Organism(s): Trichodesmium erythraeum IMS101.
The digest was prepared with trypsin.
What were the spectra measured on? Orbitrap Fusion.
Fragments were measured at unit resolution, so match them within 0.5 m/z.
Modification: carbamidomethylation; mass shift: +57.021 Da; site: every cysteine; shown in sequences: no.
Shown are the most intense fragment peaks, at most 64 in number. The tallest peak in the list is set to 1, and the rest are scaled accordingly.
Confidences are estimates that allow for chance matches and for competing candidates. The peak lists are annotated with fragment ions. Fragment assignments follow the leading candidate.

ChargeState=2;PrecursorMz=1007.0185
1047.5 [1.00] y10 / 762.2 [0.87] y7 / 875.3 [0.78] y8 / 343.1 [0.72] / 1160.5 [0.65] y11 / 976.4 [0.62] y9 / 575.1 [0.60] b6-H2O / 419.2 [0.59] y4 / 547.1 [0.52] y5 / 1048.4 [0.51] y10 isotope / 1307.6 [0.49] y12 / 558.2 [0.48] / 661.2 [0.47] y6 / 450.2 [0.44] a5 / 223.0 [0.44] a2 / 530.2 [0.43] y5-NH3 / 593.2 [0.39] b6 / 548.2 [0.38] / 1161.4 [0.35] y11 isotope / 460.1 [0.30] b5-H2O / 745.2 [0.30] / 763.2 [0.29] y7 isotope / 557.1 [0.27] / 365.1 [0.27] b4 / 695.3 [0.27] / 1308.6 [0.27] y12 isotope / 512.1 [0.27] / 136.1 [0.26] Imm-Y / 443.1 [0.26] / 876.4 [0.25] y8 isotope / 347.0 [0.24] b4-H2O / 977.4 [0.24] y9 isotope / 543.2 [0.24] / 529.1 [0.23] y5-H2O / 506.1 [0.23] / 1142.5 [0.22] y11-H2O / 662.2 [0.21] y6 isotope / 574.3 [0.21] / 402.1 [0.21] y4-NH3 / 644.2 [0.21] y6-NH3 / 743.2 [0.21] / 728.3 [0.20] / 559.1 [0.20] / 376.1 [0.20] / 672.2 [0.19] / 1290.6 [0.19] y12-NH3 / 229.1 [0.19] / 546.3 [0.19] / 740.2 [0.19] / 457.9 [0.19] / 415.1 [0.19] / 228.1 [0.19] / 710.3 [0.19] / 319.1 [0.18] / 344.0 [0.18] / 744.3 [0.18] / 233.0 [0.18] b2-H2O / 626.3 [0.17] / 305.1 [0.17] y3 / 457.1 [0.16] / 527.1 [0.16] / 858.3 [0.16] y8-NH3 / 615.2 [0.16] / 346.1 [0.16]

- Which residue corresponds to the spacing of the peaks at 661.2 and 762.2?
  Peak-to-peak difference 101.0; matches threonine (T), residue mass 101.0.

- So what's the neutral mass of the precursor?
  2012.022 Da, obtained as 2 × (m/z − 1.00728).

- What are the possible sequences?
  1) SYGGLDIFLATLTNQNTGK: 99%

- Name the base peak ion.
  What appears at m/z 1047.5 is y10, namely the last 10 residues (ATLTNQNTGK), charge 1+.